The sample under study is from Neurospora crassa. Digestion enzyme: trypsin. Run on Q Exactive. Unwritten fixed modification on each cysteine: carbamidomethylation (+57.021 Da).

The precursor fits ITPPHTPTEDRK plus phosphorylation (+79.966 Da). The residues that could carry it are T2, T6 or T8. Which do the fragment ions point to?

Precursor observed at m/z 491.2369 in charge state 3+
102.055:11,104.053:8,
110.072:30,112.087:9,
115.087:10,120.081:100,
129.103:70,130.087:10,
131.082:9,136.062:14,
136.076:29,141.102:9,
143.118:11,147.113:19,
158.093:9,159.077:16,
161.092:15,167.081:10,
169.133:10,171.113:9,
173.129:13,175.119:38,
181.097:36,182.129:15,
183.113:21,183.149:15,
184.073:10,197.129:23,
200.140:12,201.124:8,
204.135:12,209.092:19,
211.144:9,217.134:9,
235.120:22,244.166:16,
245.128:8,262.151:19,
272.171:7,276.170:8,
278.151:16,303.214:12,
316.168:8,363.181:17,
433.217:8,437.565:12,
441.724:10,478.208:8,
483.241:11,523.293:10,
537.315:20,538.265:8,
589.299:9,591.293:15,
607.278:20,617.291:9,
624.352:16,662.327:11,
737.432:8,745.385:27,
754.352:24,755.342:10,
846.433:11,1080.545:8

It is T2, and not T6, that fits y10(2+) at 589.299, y7 at 846.433 and y9 at 1080.545. With the modification on T2 there is a fit to y10(2+) at 589.299, y6 at 745.385 and y7 at 846.433; with it on T8 there is not. Site assignment: T2 (IT[Phospho]PPHTPTEDRK).

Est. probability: 99%
Ions assigned: 129.103 is y1-18; 110.072 is immonium H; 745.385 is y6; 197.129 is b2-98; 147.113 is y1; 303.214 is y2; 846.433 is y7; 483.241 is y8-18(2+); 102.055 is immonium E; 130.087 is y1-17; 589.299 is y10(2+); 112.087 is immonium R-17; 1080.545 is y9